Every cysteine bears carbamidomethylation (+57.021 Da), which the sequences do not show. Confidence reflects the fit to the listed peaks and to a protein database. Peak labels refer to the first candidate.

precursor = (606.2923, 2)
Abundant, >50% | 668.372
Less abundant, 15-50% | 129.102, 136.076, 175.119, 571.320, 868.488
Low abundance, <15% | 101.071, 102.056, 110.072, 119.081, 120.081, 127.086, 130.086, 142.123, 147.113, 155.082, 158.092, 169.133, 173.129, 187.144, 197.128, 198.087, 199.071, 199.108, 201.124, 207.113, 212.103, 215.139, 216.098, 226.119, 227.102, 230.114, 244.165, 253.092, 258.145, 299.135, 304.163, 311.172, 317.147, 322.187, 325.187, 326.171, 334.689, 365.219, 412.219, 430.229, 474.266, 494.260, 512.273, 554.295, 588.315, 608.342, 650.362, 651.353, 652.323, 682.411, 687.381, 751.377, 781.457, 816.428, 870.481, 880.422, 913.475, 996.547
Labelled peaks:
Imm-Y	136.076
y(1)-H2O	129.102
a(2)	207.113
Imm-F	120.081
y(1)	147.113
y(6)-CH4SO	687.381
y(2)	244.165
y(6)	751.377
y(7)	880.422
y(1)-NH3	130.086
y(7)-CH4SO	816.428
y(5)-CH4SO	588.315
a(3)	304.163
y(8)-CH4SO	913.475
Imm-E	102.056
Putative peptide: AYPEVFNM[+15.9949]PK
How sure: very strong
Calculated monoisotopic mass: 1210.5692 Da | Mass error: +0.7 ppm | Intensity explained: 21% | Cleavages seen: 4 of 9 | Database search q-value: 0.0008 | Protein match: PDZ domain-containing protein (PHATRDRAFT_48329, B7G6R9) | Protein positions: 80-89 | Taxon: Phaeodactylum tricornutum | Observed mass: 1210.570 Da | Order taken from the database: A1-P3, V5-M8
Further peaks fit a co-eluting peptide: LTQSLPPGLER, charge 2, m/z 605.84; its peaks: y(1) 175.119, b(2) 215.139, b(4) 430.229, y(4) 474.266, y(5) 571.320, y(6) 668.372, y(7) 781.457, y(8) 868.488, y(9) 996.547

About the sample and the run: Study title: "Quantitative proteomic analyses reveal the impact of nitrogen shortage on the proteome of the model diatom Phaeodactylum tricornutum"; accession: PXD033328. Derived from Phaeodactylum tricornutum. Recorded for this sample: strain: Pt1 CCMP2561; material: cells; time: 7 days. enzyme=trypsin. Mass spectrometer Q Exactive HF, fragmentation HCD.